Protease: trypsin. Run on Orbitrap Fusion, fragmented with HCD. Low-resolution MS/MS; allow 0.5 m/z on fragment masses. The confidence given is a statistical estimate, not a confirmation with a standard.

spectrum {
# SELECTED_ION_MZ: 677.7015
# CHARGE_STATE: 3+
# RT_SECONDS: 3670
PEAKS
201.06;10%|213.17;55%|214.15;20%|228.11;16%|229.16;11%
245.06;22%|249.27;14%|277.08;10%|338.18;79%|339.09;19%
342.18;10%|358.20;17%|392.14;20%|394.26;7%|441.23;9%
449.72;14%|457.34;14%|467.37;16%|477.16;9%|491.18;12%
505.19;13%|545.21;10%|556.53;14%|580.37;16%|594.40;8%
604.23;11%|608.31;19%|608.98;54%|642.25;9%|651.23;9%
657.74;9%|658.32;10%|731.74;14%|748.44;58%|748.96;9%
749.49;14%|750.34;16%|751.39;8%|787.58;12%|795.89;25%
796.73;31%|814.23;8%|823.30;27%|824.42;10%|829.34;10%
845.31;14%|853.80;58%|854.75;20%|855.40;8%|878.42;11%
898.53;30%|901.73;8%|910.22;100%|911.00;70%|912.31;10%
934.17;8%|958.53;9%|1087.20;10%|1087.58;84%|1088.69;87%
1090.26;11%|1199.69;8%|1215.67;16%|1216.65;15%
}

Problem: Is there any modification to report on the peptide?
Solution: No, none.

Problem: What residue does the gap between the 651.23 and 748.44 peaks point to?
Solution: It works out to 97.21, which fits proline (P) (residue mass 97.05).

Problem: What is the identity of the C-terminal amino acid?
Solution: Arginine, symbol R.

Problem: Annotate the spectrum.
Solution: {"y_2 +YR": 338.18, "y_5 +VVD": 651.23, "y_6 +P": 748.44, "y_9 +PNQ": 1087.58, "y_10 +K": 1215.67, "y_10^2": 608.31, "y_11^2 +V": 657.74, "y_13^2 +EF": 795.89, "y_14^2 +D": 853.80, "y_15^2 +L": 910.22, "b_2 +VI": 213.17, "b_4 +LD": 441.23, "b_11^2": 642.25, "y_10 iso1": 1216.65}

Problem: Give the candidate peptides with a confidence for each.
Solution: VILDEFVKPNQPVVDYR 99%

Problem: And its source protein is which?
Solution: Small RNA degrading nuclease 2 (SDN2, Q9FFG1), residues 171 to 187; number of other genes with the same peptide: 3.

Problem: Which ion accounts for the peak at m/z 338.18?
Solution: m/z 338.18 is y_2: the last 2 residues (YR), charge 1+.